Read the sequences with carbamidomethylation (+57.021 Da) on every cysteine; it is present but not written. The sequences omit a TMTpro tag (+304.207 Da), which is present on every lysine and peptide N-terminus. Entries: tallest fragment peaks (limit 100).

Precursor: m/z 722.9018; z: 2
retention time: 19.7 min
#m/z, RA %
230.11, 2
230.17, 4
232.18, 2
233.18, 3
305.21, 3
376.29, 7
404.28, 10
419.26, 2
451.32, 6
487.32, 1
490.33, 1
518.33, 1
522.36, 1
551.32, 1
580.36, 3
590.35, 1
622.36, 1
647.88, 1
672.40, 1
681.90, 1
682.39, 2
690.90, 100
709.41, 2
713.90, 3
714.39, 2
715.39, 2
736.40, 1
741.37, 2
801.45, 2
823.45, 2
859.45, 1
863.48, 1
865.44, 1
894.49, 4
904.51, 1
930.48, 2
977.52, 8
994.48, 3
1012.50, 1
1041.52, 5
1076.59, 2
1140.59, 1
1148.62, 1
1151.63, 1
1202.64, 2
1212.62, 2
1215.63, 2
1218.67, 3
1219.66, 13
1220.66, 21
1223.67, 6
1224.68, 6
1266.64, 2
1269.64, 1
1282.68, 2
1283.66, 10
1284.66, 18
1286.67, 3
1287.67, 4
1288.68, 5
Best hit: VM[Oxidation]ANEEK
Assignment confidence: 99%
Runners-up: n/a
Mass error: +0.1 ppm; Intensity explained: 56%; Bonds covered: 6 of 6
Peak identities:
| m/z | ion |
|---|---|
| 305.21 | tag ion |
| 376.29 | a1 |
| 404.28 | b1 |
| 451.32 | y1 |
| 487.32 | b2-CH4SO |
| 551.32 | b2 |
| 580.36 | y2 |
| 622.36 | b3 |
| 672.40 | b4-CH4SO |
| 690.90 | parent-CH4SO 2+ |
| 709.41 | y3 |
| 713.90 | parent-H2O 2+ |
| 714.39 | parent-NH3 2+ |
| 736.40 | b4 |
| 801.45 | b5-CH4SO |
| 823.45 | y4 |
| 865.44 | b5 |
| 894.49 | y5 |
| 930.48 | b6-CH4SO |
| 977.52 | y6-CH4SO |
| 994.48 | b6 |
| 1041.52 | y6 |

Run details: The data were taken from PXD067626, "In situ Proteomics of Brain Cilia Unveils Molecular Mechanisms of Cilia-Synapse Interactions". The sample comes from Mus musculus. Sample conditions: extract: streptavidin-enriched biotinylated proteins; fraction: fraction 4. The enzyme used for digestion was trypsin. The method of fragmentation was HCD.